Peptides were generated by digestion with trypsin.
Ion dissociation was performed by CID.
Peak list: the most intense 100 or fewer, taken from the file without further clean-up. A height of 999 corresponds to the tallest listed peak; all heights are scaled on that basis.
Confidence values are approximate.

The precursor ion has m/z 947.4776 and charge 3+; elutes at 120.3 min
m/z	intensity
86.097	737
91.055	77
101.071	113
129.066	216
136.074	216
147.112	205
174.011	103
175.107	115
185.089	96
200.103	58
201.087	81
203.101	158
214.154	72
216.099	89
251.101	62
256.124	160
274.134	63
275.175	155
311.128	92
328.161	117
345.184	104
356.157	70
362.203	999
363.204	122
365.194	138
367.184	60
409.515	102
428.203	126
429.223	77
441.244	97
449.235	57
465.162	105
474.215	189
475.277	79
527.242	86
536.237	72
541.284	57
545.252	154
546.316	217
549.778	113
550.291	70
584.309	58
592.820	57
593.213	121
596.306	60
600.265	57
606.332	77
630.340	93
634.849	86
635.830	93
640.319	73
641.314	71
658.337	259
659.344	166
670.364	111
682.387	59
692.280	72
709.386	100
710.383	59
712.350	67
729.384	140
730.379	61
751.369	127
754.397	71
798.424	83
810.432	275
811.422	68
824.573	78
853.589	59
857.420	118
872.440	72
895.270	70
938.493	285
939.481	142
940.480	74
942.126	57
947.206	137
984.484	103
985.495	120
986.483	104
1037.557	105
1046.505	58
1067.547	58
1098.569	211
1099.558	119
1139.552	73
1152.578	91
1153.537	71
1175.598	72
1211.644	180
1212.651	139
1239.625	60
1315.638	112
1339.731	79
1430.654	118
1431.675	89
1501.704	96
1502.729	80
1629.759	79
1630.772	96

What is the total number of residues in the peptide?
The peptide has 27 residues.

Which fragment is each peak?
y1+ = 147.112, y2+ = 275.175, y3+ = 362.203, y4+ = 475.277, y5+ = 546.316, y6+ = 709.386, y7+ = 810.432, y8+ = 938.493, y9+ = 1037.557, y10+ = 1152.578, y11+ = 1315.638, y12+ = 1430.654, y13+ = 1501.704, y13++ = 751.369, y15+ = 1629.759, b2+ = 203.101, b3+ = 274.134, b5+ = 474.215, b6+ = 545.252, b7+ = 658.337, b8+ = 729.384, b9+ = 857.420, b10+ = 985.495, b11+ = 1098.569, b12+ = 1211.644, b14+ = 1339.731, y22-NH3++ = 1175.598, y23-H2O++ = 1239.625, b2-H2O+ = 185.089, b3-H2O+ = 256.124, b6-H2O+ = 527.242, b7-H2O+ = 640.319, a2+ = 175.107, a7+ = 630.340, int GA = 129.066, int AQ = 200.103, int AE = 201.087, int AQQ = 328.161, int LAQQ = 441.244, int TYAI = 449.235, int ADYD = 465.162, imm(L/I) = 86.097, imm(Q) = 101.071, imm(Y) = 136.074, y3+ 13C = 363.204, b7+ 13C = 659.344, y6+ 13C = 710.383, b12+ 13C = 1212.651, y15+ 13C = 1630.772

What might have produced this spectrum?
TTAAEALAQQLIGAADYDVQTYAISQK, 0.99

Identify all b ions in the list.
b2, b3, b5, b6, b7, b8, b9, b10, b11, b12 and b14.

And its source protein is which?
Small ribosomal subunit protein uS7 (rps7, I3R1G8), residues 167 to 193.